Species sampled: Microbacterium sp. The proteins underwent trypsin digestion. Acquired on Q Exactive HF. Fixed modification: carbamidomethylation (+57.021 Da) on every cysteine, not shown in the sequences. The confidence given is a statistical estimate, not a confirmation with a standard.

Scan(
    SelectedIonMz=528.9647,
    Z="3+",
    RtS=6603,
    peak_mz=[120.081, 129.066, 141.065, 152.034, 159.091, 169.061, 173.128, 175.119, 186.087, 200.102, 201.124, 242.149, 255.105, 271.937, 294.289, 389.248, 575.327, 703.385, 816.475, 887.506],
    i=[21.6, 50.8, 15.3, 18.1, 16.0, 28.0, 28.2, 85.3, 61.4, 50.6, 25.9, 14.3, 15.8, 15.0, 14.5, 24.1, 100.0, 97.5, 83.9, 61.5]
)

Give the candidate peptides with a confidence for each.
GQSLAQLALQWTLR [99%]

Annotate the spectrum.
* 159.091 = imm(W)
* 169.061 = b2-NH3
* 173.128 = internal SL-CO
* 175.119 = y1
* 186.087 = b2
* 200.102 = internal AQ
* 201.124 = internal SL
* 242.149 = internal QL
* 255.105 = b3-H2O
* 389.248 = y3
* 575.327 = y4
* 703.385 = y5
* 816.475 = y6
* 887.506 = y7

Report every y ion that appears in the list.
y1, y3, y4, y5, y6 and y7.